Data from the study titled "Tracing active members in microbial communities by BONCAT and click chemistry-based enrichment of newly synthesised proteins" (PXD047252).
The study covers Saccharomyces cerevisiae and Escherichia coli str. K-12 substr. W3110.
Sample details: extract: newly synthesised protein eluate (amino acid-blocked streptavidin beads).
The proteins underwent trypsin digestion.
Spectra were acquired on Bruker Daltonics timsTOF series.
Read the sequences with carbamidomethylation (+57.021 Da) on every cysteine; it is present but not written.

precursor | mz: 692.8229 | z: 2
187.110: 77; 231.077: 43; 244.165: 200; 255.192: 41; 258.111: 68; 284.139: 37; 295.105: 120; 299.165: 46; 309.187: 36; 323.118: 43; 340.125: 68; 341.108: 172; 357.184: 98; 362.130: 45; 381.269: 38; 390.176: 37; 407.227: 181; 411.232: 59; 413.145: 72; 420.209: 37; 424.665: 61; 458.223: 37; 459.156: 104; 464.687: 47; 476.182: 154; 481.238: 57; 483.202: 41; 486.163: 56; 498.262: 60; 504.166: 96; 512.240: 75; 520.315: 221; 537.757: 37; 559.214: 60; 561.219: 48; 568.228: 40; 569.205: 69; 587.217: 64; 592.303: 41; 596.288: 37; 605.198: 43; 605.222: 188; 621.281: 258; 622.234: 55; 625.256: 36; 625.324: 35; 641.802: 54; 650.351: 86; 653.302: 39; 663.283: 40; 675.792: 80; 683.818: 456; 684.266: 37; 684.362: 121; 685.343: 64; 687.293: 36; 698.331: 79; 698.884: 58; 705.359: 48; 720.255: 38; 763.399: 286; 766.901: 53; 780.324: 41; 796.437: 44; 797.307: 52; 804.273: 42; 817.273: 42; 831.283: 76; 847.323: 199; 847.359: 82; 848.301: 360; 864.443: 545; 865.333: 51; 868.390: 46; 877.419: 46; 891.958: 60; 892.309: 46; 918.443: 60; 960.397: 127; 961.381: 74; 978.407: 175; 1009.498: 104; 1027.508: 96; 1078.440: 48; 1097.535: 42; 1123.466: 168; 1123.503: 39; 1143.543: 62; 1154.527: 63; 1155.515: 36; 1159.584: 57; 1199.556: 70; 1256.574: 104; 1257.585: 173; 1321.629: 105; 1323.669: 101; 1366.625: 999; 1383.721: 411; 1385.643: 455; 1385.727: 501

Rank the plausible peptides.
QGGDYTNEIYPK (almost certain, 99%)

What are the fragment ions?
864.443 (y7+); 683.818 (precursor-H2O++); 848.301 (b8-NH3+); 763.399 (y6+); 520.315 (y4+); 244.165 (y2+); 847.323 (b8-H2O+); 605.222 (b6-NH3+); 407.227 (y3+); 978.407 (b9+); 341.108 (b4-NH3+); 1123.466 (b10-H2O+); 960.397 (b9-H2O+); 1009.498 (y8-H2O+); 1256.574 (y11+); 504.166 (b5-NH3+); 1027.508 (y8+); 961.381 (b9-NH3+); 1199.556 (y10+); 340.125 (b4-H2O+); 865.333 (b8+); 458.223 (internal-TNEI)